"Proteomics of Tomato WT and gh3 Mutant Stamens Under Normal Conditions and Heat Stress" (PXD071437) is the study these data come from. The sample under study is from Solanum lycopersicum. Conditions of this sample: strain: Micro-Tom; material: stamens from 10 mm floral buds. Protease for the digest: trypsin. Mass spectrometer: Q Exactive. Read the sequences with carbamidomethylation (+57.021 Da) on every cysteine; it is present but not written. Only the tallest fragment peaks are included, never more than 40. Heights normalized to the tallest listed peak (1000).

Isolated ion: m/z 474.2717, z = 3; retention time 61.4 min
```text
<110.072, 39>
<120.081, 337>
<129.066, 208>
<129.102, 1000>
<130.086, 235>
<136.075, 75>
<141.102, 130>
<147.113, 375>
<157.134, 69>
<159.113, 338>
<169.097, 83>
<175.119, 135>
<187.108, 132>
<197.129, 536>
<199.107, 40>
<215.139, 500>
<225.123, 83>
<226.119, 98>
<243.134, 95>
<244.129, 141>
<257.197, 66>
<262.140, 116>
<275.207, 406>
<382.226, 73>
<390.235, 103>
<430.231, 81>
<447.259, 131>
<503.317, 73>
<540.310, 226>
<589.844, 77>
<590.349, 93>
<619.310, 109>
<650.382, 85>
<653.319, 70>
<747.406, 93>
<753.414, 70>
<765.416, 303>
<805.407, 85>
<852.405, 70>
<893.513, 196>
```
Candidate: EIVSVKDFIDKK 99%
PTMs: none; Theoretical neutral mass: 1419.7973 Da; Precursor error: -2.9 ppm; Share of listed intensity explained: 68%; Precursor neutral mass: 1419.793 Da; Order taken from the database: E1-I2, S4-V5
Identified fragments:
```text
<110.072, 39> [?]
<120.081, 337> [immonium F]
<129.066, 208> [?]
<129.102, 1000> [y1-H2O]
<130.086, 235> [y1-NH3]
<136.075, 75> [?]
<141.102, 130> [?]
<147.113, 375> [y1]
<157.134, 69> [?]
<159.113, 338> [?]
<169.097, 83> [?]
<175.119, 135> [?]
<187.108, 132> [y3-NH3^2]
<197.129, 536> [?]
<199.107, 40> [?]
<215.139, 500> [a2]
<225.123, 83> [b2-H2O]
<226.119, 98> [?]
<243.134, 95> [b2]
<244.129, 141> [int. KD]
<257.197, 66> [y2-H2O]
<262.140, 116> [?]
<275.207, 406> [y2]
<382.226, 73> [?]
<390.235, 103> [y3]
<430.231, 81> [int. SVKD]
<447.259, 131> [y7^2]
<503.317, 73> [y4]
<540.310, 226> [y9^2]
<589.844, 77> [y10^2]
<590.349, 93> [y10^2+i]
<619.310, 109> [?]
<650.382, 85> [y5]
<653.319, 70> [?]
<747.406, 93> [y6-H2O]
<753.414, 70> [b7-H2O]
<765.416, 303> [y6]
<805.407, 85> [?]
<852.405, 70> [?]
<893.513, 196> [y7]
```